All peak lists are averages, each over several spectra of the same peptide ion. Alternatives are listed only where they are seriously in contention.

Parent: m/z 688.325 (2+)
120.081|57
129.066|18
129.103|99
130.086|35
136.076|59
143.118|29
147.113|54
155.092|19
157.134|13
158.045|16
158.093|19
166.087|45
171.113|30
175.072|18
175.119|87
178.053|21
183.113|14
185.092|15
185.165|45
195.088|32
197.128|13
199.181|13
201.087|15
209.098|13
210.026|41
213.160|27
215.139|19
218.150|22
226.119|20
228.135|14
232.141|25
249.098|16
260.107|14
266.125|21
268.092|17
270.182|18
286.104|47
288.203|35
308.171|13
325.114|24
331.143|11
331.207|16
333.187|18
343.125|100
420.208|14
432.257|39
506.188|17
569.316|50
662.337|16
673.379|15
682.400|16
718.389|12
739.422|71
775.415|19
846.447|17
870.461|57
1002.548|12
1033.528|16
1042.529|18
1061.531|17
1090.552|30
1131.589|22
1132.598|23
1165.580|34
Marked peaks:
y1 175.12
y2 232.14
y3 331.21
y4 432.26
y5 569.32
y6 682.40
y7 739.42
y8 870.46
y9 1033.53
y10 1090.55
b1 158.05
b2 286.10
b3 343.13
b4 506.19
y1-NH3 158.09
y6-NH3++ 333.19
b2-H2O 268.09
b3-H2O 325.11
int. GLH 308.17
imm(Y) 136.08
Possible peptides:
1. (fo)-EQGYMGLHTVGR (confidence 99%)
Modifications: formylation on the N-terminus | Formula: C58H90N18O19S | Monoisotopic mass: 1374.6350 Da | Share of listed intensity explained: 41% | Bond coverage: 11 of 11 | Order taken from the database: none

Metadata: Biological source: Escherichia coli. Fragmentation used: HCD.